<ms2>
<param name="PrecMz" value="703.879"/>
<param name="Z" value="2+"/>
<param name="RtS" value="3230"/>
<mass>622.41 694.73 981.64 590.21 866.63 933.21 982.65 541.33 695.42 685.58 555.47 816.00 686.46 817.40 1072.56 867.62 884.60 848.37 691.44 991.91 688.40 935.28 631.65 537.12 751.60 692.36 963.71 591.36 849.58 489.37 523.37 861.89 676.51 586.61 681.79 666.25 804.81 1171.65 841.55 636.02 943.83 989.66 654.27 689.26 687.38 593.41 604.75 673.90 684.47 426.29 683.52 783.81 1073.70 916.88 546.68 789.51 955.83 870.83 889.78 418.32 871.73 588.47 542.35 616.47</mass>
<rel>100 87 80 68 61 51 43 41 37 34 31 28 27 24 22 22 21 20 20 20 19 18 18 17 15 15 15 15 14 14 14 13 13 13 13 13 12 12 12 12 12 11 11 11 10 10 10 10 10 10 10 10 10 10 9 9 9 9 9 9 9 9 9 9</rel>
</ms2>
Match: (-17.03)-QSVKDYLTATVAK
Match confidence: 99%
Formula: C63H103N15O21 | Calculated monoisotopic mass: 1405.7453 Da | Explained intensity: 43% | Stretches of unproven order: Q1-V3, Y6-L7, T10-K13
Assignments:
418.32: y4
426.29: b4
489.37: y5
523.37: b5-H2O
541.33: b5
542.35: b5 isotope
555.47: y10²⁺
590.21: y6
591.36: y6 isotope
694.73: precursor-H2O²⁺
817.40: b7
866.63: y8
867.62: y8 isotope
981.64: y9
982.65: y9 isotope
989.66: b9
1072.56: b10-H2O
1073.70: b10-H2O isotope
1171.65: b11-H2O

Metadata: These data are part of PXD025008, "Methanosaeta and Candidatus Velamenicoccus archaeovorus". Proteolysis was carried out with trypsin. Fragmentation: CID; instrument: LTQ Orbitrap Velos. Fragment tolerance: 0.5 m/z.